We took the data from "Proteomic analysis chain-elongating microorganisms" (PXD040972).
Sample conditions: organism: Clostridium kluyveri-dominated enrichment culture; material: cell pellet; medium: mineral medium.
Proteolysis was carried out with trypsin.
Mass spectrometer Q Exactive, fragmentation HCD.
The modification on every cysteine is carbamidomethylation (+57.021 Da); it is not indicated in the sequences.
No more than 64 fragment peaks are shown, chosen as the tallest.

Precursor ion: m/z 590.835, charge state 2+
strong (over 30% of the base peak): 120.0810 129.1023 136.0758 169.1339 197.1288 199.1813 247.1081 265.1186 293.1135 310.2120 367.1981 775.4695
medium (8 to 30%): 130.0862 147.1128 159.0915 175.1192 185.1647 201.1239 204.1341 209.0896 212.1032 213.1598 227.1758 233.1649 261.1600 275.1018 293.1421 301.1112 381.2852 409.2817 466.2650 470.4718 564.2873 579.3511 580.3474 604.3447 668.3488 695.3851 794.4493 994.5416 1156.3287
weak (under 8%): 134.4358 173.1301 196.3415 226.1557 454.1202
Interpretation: EYIPVLVYGK
Est. probability: 99%
Modifications: none
Formula: C58H89N11O15
Monoisotopic mass: 1179.6540 Da
Intensity explained: 50%
Bond coverage: 7 of 9
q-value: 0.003
Measured neutral mass: 1179.655 Da
Order taken from the database: E1-Y2, P4-V5
Interpreted peaks: 129.1023 y1-H2O | 130.0862 y1-NH3 | 136.0758 immonium Y | 147.1128 y1 | 204.1341 y2 | 265.1186 a2 | 275.1018 b2-H2O | 293.1135 b2 | 310.2120 internal IPV | 367.1981 y3 | 409.2817 internal PVLV | 466.2650 y4 | 579.3511 y5 | 775.4695 y7